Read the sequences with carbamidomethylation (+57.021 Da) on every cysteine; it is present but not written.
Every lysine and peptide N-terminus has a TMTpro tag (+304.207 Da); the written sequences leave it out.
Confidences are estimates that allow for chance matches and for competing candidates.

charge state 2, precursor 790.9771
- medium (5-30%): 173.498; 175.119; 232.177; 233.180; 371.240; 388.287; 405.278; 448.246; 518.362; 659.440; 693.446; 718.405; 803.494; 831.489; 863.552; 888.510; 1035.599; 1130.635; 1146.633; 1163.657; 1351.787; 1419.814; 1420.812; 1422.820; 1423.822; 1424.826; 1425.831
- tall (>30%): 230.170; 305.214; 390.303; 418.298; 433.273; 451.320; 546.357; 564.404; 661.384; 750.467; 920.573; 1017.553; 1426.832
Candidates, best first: {"IQDGLGELK": "99%"}
Share of listed intensity explained: 63%
Cleavages seen: 8 of 8
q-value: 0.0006
Protein: Cullin-1 (Cul1, A0A8I5Y0H0)
Protein positions: 329-337
Organism: Rattus norvegicus
Order taken from the database: none
Annotated peaks:
m/z 305.214: whole tag
m/z 390.303: a1
m/z 418.298: b1
m/z 451.320: y1
m/z 518.362: a2
m/z 546.357: b2
m/z 564.404: y2
m/z 661.384: b3
m/z 693.446: y3
m/z 718.405: b4
m/z 750.467: y4
m/z 803.494: a5
m/z 831.489: b5
m/z 863.552: y5
m/z 888.510: b6
m/z 920.573: y6
m/z 1017.553: b7
m/z 1035.599: y7
m/z 1130.635: b8
m/z 1146.633: y8-NH3
m/z 1163.657: y8

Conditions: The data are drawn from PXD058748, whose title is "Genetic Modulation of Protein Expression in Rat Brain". Organism: Rattus norvegicus. Conditions of this sample: material: whole brain. The proteins underwent trypsin digestion. Acquisition: HCD on Orbitrap Fusion.